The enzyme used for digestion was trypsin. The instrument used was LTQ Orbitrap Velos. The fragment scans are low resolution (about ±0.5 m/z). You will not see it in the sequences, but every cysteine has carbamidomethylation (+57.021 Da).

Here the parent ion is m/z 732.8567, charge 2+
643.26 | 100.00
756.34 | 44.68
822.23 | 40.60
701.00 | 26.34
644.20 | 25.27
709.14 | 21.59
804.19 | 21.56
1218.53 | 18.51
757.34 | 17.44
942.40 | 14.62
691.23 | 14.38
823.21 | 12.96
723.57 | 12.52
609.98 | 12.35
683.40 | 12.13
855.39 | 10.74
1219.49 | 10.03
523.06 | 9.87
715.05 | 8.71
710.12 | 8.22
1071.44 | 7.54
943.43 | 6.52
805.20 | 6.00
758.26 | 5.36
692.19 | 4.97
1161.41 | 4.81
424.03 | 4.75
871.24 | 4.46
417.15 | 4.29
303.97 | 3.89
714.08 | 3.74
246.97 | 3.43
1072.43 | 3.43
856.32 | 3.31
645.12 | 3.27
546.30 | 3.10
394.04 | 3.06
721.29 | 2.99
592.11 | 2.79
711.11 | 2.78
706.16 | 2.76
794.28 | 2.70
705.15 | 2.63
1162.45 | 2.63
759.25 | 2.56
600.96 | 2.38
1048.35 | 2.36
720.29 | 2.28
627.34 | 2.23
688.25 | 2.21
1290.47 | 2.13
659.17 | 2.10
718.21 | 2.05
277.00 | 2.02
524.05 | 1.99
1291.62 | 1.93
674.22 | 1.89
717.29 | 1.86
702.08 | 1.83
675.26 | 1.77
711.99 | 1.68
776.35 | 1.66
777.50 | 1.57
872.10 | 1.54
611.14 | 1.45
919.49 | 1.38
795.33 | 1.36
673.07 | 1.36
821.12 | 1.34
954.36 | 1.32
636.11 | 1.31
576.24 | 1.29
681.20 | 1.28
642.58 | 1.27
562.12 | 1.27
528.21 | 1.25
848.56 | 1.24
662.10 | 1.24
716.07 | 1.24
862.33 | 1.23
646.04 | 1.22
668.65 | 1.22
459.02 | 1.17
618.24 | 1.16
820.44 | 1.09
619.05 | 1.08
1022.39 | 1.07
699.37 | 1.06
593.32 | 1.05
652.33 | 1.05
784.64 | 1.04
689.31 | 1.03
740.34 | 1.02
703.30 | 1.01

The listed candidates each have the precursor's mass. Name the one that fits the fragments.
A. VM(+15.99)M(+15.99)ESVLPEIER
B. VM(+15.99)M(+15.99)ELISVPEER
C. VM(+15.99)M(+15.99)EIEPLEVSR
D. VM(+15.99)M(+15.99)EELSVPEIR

Answer: A

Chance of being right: 99%
Annotation: y5 643.26, y6 756.34, b7 822.23, y5 isotope 644.20, b6 709.14, b7-H2O 804.19, y10 1218.53, y6 isotope 757.34, y8 942.40, b6-H2O 691.23, b7 isotope 823.21, p-H2O++ 723.57, b5 or y10++ 609.98, y11++ 683.40, y7 855.39, y10 isotope 1219.49, b4 523.06, b6 isotope 710.12, y9 1071.44, y8 isotope 943.43, b7-H2O isotope 805.20, b10 1161.41, y3 417.15, y2 303.97, b2 246.97, y9 isotope 1072.43, y7 isotope 856.32, y4 546.30, b3 394.04, b5-H2O 592.11, a7 794.28, b10 isotope 1162.45, b9 1048.35, b11 1290.47, b4 isotope 524.05, b11 isotope 1291.62